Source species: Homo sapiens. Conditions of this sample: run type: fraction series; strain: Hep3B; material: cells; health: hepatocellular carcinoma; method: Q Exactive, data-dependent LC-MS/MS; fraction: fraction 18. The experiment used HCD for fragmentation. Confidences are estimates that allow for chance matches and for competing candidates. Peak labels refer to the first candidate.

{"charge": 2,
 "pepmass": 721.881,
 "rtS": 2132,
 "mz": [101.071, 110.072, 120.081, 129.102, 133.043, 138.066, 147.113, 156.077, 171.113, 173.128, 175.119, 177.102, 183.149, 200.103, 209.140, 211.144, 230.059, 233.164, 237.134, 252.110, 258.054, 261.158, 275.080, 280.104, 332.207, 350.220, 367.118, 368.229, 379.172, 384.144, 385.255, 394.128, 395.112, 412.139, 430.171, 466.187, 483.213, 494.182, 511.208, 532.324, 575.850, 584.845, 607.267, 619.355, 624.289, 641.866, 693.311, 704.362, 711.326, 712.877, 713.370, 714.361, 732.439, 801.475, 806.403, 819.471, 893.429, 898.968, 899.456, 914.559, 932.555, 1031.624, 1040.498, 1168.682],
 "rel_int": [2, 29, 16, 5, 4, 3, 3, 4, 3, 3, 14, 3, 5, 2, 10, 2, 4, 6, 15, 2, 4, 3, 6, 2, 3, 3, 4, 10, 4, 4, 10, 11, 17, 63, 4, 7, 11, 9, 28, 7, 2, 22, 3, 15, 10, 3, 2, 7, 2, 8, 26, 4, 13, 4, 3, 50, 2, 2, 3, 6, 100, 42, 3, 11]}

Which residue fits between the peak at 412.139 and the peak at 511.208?
gap=99.069; residue=valine (V); residue mass=99.068

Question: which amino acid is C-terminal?
R, that is, arginine.

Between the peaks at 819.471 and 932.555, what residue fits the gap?
They sit 113.084 apart, and that matches leucine or isoleucine (L/I) (residue mass 113.084).

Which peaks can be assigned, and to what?
110.072 imm(H)
120.081 imm(F)
133.043 a1
175.119 y1
183.149 int PI-CO
209.140 int HV-CO
211.144 int PI
237.134 int HV
252.110 int NH
258.054 b2-NH3
275.080 b2
350.220 int HVL
368.229 y3-NH3
384.144 a3
385.255 y3
394.128 b3-H2O
395.112 b3-NH3
412.139 b3
483.213 a4
494.182 b4-NH3
511.208 b4
532.324 y4
584.845 y10^2
607.267 b5-NH3
619.355 y5
624.289 b5
641.866 y11^2
693.311 b6-H2O
711.326 b6
712.877 precursor-H2O^2
713.370 precursor-NH3^2
732.439 y6
806.403 b7-H2O
819.471 y7
893.429 b8-H2O
932.555 y8
1031.624 y9
1040.498 b9-H2O
1168.682 y10

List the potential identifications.
C[+57.0215]NHVLSLSFPIR
Match confidence: 0.99

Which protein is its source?
Glutamate dehydrogenase 2, mitochondrial (GLUD2, P49448), residues 112 to 123; the same sequence is also encoded elsewhere (other genes: 1).

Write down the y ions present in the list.
y1, y3, y4, y5, y6, y7, y8, y9, y10 and y11.